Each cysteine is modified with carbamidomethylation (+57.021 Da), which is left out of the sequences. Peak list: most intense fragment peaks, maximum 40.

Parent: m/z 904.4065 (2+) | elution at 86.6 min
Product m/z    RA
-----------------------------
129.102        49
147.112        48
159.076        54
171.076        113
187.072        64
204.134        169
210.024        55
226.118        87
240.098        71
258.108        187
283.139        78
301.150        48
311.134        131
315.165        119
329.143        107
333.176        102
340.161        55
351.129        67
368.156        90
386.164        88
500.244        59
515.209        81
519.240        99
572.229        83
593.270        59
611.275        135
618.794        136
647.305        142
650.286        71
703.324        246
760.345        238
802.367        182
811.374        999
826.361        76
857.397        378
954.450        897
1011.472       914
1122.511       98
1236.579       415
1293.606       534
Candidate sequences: {"GEP[+15.9949]GSAGPQGPPGPSGEEGK": "favoured, 70%", "none of these": "outside chance, 30%"}
Peaks accounted for:
y1	147.112
y2	204.134
y3	333.176
y5	519.240
y7	703.324
y8	760.345
y9	857.397
y10	954.450
y11	1011.472
y13	1236.579
y13++	618.794
y14	1293.606
y14++	647.305
y18++	811.374
b2	187.072
b6	515.209
b7	572.229
y1-H2O	129.102
y3-H2O	315.165
y12-NH3	1122.511
y18-H2O++	802.367
a2	159.076
internal P[+15.9949]G	171.076
internal PQ	226.118
internal P[+15.9949]GS-H2O	240.098
internal P[+15.9949]GS	258.108
internal GPQ	283.139
internal P[+15.9949]GSA	329.143
internal GPQG	340.161
internal P[+15.9949]GSAG	386.164

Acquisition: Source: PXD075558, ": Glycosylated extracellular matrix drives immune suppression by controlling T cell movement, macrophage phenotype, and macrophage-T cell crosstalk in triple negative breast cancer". Source organism: Homo sapiens. The digest was prepared with trypsin. Spectrometer: Q Exactive.